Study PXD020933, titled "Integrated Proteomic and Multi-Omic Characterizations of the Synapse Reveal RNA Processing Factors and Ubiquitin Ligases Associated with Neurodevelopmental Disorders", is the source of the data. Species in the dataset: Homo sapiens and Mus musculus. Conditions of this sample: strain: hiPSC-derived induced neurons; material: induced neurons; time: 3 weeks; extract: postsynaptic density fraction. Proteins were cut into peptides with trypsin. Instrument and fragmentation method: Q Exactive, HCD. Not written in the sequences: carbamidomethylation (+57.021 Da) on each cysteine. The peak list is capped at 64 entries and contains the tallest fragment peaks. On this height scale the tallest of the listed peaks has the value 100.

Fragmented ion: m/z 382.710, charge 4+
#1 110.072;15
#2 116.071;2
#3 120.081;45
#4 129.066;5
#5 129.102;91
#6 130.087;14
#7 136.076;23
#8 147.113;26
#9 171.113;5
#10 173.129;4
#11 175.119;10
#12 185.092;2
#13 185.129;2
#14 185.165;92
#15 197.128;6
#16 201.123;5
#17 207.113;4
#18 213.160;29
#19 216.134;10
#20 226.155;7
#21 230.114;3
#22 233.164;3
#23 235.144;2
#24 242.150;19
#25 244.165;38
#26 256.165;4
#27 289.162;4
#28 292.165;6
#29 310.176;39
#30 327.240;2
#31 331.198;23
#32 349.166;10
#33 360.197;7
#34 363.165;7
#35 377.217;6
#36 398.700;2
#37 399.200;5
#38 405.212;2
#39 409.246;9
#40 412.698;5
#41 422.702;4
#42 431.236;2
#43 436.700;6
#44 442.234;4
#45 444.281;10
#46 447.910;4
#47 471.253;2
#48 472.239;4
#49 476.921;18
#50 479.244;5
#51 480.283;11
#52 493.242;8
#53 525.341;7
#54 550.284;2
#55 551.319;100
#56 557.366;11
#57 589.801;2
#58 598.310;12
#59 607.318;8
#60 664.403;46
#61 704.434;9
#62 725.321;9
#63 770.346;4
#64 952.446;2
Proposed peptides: {"VSKEQDHFLISPK": "secure"}
Chemical formula: C69H110N18O21 | Theoretical neutral mass: 1526.8093 Da | Share of listed intensity explained: 38% | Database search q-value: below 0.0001 | Neutral mass: 1526.811 Da | Residues the ladder does not order: E4-H7
Assigned peaks:
#1 110.072;15 "immonium H"
#2 116.071;2 "?"
#3 120.081;45 "immonium F"
#4 129.066;5 "?"
#5 129.102;91 "y1-H2O"
#6 130.087;14 "y1-NH3"
#7 136.076;23 "?"
#8 147.113;26 "y1"
#9 171.113;5 "?"
#10 173.129;4 "?"
#11 175.119;10 "?"
#12 185.092;2 "?"
#13 185.129;2 "?"
#14 185.165;92 "?"
#15 197.128;6 "?"
#16 201.123;5 "?"
#17 207.113;4 "?"
#18 213.160;29 "?"
#19 216.134;10 "?"
#20 226.155;7 "y2-H2O"
#21 230.114;3 "?"
#22 233.164;3 "?"
#23 235.144;2 "?"
#24 242.150;19 "?"
#25 244.165;38 "y2"
#26 256.165;4 "?"
#27 289.162;4 "?"
#28 292.165;6 "?"
#29 310.176;39 "?"
#30 327.240;2 "?"
#31 331.198;23 "y3"
#32 349.166;10 "?"
#33 360.197;7 "?"
#34 363.165;7 "?"
#35 377.217;6 "?"
#36 398.700;2 "?"
#37 399.200;5 "?"
#38 405.212;2 "y10+++"
#39 409.246;9 "?"
#40 412.698;5 "b7++"
#41 422.702;4 "?"
#42 431.236;2 "?"
#43 436.700;6 "?"
#44 442.234;4 "?"
#45 444.281;10 "y4"
#46 447.910;4 "y11+++"
#47 471.253;2 "?"
#48 472.239;4 "?"
#49 476.921;18 "y12+++"
#50 479.244;5 "?"
#51 480.283;11 "?"
#52 493.242;8 "?"
#53 525.341;7 "?"
#54 550.284;2 "?"
#55 551.319;100 "?"
#56 557.366;11 "y5"
#57 589.801;2 "?"
#58 598.310;12 "y10-H2O++"
#59 607.318;8 "y10++"
#60 664.403;46 "?"
#61 704.434;9 "y6"
#62 725.321;9 "?"
#63 770.346;4 "?"
#64 952.446;2 "?"